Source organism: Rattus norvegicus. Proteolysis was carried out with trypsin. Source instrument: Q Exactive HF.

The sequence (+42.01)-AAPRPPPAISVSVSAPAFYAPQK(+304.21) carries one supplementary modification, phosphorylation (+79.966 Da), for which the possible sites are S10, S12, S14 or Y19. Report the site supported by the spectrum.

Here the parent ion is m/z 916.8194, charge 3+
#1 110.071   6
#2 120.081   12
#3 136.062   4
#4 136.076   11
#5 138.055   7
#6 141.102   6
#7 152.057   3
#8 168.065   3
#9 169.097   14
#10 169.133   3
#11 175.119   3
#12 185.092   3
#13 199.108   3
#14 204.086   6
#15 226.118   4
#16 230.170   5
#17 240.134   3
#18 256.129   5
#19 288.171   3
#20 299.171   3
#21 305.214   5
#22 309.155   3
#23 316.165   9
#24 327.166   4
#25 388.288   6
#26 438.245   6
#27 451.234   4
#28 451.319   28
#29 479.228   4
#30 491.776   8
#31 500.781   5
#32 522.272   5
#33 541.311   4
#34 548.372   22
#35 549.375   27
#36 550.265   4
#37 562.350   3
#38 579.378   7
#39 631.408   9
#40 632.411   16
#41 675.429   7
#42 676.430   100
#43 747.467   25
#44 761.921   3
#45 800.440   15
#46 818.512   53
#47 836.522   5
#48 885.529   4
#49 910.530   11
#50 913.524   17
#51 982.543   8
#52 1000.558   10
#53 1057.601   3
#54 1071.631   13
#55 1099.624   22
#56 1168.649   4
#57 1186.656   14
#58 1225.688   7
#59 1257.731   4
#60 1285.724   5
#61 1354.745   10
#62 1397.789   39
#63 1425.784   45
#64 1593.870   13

The ions b12 at 1186.656 and b13 at 1285.724 fit S14 and not S12. The site that agrees with b10 at 1000.558, b11 at 1099.624 and b12 at 1186.656 is S14 and not S10. The ions y5 at 910.530, y6 at 1057.601 and y8 at 1225.688 fit S14 and not Y19. Assigned site S14: (+42.01)-AAPRPPPAISVSVS(+79.97)APAFYAPQK(+304.21).

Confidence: 99%
Identified fragments:
y1 +K(+304.21)	451.319
y2 +Q	579.378
y3 +P	676.430
y4 +A	747.467
y5 +Y	910.530
y6 +F	1057.601
y8 +PA	1225.688
b2 +(+42.01)-AA	185.092
b4 +PR	438.245
b8	800.440
b9 +I	913.524
b10 +S	1000.558
b10^2+	500.781
b11 +V	1099.624
b12 +S	1186.656
b13 +V	1285.724
y2-NH3	562.350
b10-H2O	982.543
b10-H2O^2+	491.776
b11-H2O^2+	541.311
b12-H2O	1168.649
b14-H3PO4	1354.745
b15-H3PO4	1425.784
b16-H3PO4^2+	761.921
b17-H3PO4	1593.870
a9	885.529
a11	1071.631
a13	1257.731
AP-CO internal	141.102
AP internal	169.097
PQ internal	226.118
APA internal	240.134
PAF internal	316.165
PAFY internal	479.228
PAFYA internal	550.265
Imm-F	120.081
Imm-Y	136.076
tag ion	305.214